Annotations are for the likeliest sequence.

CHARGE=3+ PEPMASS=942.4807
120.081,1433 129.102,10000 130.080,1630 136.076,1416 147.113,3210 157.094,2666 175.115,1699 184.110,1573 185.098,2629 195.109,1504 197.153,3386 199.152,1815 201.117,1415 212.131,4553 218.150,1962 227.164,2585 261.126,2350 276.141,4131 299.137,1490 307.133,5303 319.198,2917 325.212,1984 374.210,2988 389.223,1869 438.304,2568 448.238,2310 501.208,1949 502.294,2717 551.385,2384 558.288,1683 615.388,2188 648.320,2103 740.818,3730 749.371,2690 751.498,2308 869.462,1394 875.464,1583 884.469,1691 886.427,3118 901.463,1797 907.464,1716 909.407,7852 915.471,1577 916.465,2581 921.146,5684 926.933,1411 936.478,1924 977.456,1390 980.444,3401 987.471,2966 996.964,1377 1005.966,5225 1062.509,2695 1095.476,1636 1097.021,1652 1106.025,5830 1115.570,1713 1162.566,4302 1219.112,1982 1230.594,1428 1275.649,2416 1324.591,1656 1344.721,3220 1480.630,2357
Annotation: y1 at 147.113; y2 at 218.150; y3 at 319.198; y4 at 448.238; y6 at 648.320; y7 at 749.371; y8 at 886.427; y9 at 987.471; y10 at 1115.570; y10²⁺ at 558.288; y11 at 1230.594; y17²⁺ at 926.933; y18²⁺ at 977.456; y19²⁺ at 1005.966; y20²⁺ at 1062.509; y21²⁺ at 1106.025; y22²⁺ at 1162.566; y23²⁺ at 1219.112; y24²⁺ at 1275.649; b2 at 276.141; b3 at 389.223; b5 at 615.388; y1-H2O at 129.102; y19-H2O²⁺ at 996.964; y21-H2O²⁺ at 1097.021; b4-CH4SO at 438.304; precursor-CH4SO³⁺ at 921.146; precursor-H2O³⁺ at 936.478; int M[+15.9949]LL at 374.210; immonium F at 120.081
Best candidate: KM[+15.9949]LLLSLGTGTTSEFDKTHTAEETAK, 99%
Modified residues: oxidation on M2
Elemental formula: C121H201N31O44S
Matched intensity: 51%
Bond coverage: 18 of 25
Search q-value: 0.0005
Neutral mass: 2824.420 Da

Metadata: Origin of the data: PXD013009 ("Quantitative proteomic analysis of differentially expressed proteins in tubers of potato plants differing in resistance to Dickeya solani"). The sample was prepared from Solanum tuberosum. Conditions of this sample: material: tuber tissue. Protease for the digest: trypsin. The instrument was Q Exactive.